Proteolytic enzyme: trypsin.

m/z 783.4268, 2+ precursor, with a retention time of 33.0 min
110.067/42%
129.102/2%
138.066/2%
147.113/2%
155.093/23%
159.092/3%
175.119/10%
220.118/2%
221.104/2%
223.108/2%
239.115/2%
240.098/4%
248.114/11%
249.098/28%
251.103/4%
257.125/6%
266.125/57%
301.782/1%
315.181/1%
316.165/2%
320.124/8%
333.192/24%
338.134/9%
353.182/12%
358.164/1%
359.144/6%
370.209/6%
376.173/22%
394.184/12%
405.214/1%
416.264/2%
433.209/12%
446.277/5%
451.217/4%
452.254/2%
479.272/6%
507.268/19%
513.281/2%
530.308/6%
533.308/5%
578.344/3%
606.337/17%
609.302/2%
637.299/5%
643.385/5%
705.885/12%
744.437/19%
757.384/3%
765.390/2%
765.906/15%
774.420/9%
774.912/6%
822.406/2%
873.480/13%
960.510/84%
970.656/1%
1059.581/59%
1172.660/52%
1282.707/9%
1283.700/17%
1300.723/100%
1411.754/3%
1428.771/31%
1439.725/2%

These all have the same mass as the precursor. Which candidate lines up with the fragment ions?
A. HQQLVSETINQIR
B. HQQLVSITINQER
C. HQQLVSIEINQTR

A; HQQLVSETINQIR. Matches among the b and y ions: 16 for A, 11 for B and 11 for C.

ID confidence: firm, 99%
Explained peaks: 1300.723 is y11; 960.510 is y8; 1059.581 is y9; 266.125 is b2; 1172.660 is y10; 1428.771 is y12; 249.098 is b2-NH3; 376.173 is b3-H2O; 507.268 is b4; 744.437 is y6; 1283.700 is y11-NH3; 606.337 is b5; 873.480 is y7; 394.184 is b3; 705.885 is y12-H2O²⁺; 248.114 is b2-H2O; 175.119 is y1; 774.420 is prec-H2O²⁺; 1282.707 is y11-H2O; 257.125 is int. QQ; 479.272 is a4; 370.209 is int. QQL; 530.308 is y4; 774.912 is prec-NH3²⁺; 643.385 is y5; 1411.754 is y12-NH3; 578.344 is a5; 416.264 is y3; 513.281 is y4-NH3; 822.406 is b7